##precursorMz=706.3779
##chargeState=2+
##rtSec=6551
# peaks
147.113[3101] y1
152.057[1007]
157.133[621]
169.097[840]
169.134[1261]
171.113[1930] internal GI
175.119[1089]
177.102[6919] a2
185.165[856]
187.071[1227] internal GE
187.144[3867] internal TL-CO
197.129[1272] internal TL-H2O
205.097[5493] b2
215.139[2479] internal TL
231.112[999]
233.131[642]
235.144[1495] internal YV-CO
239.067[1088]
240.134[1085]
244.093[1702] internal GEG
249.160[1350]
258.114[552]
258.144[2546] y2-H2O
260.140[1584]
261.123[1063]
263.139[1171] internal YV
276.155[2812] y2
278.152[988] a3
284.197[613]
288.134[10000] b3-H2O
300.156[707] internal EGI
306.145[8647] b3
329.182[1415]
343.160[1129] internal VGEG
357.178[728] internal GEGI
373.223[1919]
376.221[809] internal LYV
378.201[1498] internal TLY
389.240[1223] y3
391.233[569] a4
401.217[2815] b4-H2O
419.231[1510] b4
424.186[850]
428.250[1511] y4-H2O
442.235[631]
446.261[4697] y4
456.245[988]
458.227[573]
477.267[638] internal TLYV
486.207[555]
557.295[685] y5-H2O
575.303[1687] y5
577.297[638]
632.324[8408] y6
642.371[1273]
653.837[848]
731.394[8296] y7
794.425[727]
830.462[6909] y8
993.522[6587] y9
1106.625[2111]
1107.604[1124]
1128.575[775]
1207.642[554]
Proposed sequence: GFTLYVVGEGIEK (confidence 0.99)
Molecular formula: C66H102N14O20
Theoretical neutral mass: 1410.7395 Da
Matched intensity: 78%
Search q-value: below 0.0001
Species: Cupriavidus metallidurans
Measured neutral mass: 1410.741 Da
Residues whose order the peaks leave open: G1-F2

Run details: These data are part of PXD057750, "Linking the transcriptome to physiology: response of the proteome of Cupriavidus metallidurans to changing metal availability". Sample from Cupriavidus metallidurans CH34. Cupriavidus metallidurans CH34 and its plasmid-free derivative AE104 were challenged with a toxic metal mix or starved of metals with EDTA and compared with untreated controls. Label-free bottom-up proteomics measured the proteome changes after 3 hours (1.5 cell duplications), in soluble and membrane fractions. Sample conditions: medium: Tris-buffered mineral salt medium with sodium gluconate. The protease used was trypsin. Instrument = Orbitrap Exploris 480; fragmentation = HCD.